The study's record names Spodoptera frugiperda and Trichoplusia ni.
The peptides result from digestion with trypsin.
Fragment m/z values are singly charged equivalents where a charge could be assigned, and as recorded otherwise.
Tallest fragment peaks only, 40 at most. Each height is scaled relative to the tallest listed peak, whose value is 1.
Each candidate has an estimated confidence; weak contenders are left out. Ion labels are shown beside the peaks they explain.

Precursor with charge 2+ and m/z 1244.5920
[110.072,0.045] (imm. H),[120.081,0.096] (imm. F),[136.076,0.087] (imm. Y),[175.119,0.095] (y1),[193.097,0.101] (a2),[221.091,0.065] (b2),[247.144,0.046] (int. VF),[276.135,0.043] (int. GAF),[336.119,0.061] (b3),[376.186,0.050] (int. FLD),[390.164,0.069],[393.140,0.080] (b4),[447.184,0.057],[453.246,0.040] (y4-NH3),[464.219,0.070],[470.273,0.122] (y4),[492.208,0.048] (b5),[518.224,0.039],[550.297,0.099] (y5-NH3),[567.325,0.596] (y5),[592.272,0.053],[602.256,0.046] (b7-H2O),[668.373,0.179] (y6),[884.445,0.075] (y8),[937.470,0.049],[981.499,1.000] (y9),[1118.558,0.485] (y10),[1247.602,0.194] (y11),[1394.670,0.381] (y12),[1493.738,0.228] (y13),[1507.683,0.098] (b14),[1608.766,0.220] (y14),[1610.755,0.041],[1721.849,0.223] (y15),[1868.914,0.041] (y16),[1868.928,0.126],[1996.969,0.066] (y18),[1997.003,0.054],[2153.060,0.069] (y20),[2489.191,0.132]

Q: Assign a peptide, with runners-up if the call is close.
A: GYDGVGAFLDVFEHPSETPPPTR [almost certain, 99%]

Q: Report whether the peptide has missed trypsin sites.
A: Zero.

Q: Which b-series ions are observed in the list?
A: b2, b3, b4, b5 and b14.

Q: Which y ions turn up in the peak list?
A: y1, y4, y5, y6, y8, y9, y10, y11, y12, y13, y14, y15, y16, y18 and y20.

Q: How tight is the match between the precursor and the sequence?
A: From the calculated m/z, 1244.5926, an error of -0.5 ppm follows.